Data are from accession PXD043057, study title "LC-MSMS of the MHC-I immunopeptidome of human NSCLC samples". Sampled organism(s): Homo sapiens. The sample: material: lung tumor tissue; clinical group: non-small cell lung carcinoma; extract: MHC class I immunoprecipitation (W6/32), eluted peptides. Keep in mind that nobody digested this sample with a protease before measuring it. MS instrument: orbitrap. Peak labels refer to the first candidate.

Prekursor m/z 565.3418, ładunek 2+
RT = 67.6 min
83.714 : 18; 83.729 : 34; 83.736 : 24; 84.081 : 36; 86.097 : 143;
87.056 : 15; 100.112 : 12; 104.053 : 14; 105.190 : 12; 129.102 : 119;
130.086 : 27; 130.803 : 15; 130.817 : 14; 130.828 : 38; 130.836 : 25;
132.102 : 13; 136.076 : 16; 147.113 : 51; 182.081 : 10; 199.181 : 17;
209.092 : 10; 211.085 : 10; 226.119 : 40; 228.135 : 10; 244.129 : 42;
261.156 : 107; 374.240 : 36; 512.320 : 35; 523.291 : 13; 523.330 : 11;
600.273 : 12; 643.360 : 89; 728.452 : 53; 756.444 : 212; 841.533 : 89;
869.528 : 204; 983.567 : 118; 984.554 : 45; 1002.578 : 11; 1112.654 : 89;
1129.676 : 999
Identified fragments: 147.11 = y1 +K | 261.16 = y2 +N | 374.24 = y3 +L | 512.32 = b4 | 643.36 = b5 +M | 756.44 = b6 +I | 869.53 = b7 +L | 983.57 = b8 +N | 129.10 = y1-H2O | 130.09 = y1-NH3 | 244.13 = y2-NH3 | 728.45 = a6 | 841.53 = a7 | 1129.68 = parent | 84.08 = immonium K-NH3 | 86.10 = immonium L/I | 87.06 = immonium N | 104.05 = immonium M
Sequences that fit:
- RLLEMILNK [99%]
Molecular formula: C50H92N14O13S
Precursor error: +0.1 ppm
Matched intensity: 83%
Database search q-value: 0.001
Protein's organism: Homo sapiens
Measured neutral mass: 1128.669 Da
Residues whose order the peaks leave open: R1-E4